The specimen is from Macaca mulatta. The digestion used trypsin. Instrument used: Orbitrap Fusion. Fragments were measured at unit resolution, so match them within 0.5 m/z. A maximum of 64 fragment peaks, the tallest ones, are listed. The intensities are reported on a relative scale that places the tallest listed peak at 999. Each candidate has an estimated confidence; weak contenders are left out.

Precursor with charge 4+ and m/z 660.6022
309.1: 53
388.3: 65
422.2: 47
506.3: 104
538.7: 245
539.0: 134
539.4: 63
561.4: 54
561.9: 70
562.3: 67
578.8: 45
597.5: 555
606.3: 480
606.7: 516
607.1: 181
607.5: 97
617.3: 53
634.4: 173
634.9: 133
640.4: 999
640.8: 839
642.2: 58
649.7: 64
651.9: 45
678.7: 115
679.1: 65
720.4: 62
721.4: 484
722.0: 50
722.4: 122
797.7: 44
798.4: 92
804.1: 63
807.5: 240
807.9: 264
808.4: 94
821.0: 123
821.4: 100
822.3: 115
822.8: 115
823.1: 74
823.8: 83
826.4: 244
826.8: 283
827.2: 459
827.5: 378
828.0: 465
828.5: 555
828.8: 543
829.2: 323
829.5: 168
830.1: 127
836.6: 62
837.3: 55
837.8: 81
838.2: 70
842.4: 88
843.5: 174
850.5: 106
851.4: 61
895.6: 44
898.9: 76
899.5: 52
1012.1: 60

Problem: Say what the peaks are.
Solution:
mz,ion
843.5,y7
422.2,y7(2+)
895.6,y13(2+)
597.5,y13(3+)
640.4,y14(3+) +E
606.3,b3 +[TMTpro]-ATE
721.4,b4 +D
850.5,b5 +E
842.4,b10(2+)
898.9,b11(2+) +I
1012.1,b13(2+) +PE
826.4,y7-NH3
851.4,b5 13C

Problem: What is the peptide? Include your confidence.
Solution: [TMTpro]-ATEDEGSEQK[TMTpro]IPEATNRR - 0.99